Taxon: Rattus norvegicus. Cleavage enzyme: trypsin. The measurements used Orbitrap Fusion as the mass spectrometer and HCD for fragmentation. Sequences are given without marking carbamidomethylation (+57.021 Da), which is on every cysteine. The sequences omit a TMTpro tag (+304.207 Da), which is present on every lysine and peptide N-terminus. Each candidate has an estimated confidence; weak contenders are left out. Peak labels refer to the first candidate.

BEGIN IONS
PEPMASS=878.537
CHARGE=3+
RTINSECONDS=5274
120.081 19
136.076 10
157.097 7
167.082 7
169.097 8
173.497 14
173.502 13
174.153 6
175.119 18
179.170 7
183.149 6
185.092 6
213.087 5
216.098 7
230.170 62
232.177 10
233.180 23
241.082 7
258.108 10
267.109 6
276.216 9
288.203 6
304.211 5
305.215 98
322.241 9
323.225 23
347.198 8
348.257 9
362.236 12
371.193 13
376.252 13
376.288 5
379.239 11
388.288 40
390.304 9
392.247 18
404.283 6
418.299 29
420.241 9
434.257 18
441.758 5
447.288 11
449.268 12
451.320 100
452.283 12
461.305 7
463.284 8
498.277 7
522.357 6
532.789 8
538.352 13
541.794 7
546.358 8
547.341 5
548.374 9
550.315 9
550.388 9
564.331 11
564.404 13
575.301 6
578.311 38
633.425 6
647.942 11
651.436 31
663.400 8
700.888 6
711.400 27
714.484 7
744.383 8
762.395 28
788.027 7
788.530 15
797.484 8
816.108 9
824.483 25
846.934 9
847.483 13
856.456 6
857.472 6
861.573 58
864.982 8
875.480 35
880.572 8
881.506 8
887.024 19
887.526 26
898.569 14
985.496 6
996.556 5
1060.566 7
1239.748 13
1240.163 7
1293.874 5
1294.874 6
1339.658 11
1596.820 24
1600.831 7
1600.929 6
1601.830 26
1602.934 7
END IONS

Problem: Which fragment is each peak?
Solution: whole tag (305.22); b1 (362.24); b2 (449.27); y1 (451.32); a3 (550.32); y2 (564.40); b3 (578.31); y3-H2O (633.43); y3 (651.44); PALK internal (714.48); b5-H2O (744.38); b5 (762.40); y9^2+ (788.03); a6 (847.48); b6-H2O (857.47); y5 (861.57); b6 (875.48); b12^2+ (887.02); b12^2+ isotope (887.53); PSPALK internal (898.57); y6 (1293.87); y6 isotope (1294.87)

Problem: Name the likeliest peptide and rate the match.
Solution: {"GSEPSLPSPALKPISLK": 0.99}

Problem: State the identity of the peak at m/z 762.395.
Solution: That's b5 at m/z 762.395, in other words the first 5 residues (GSEPS), charge 1+.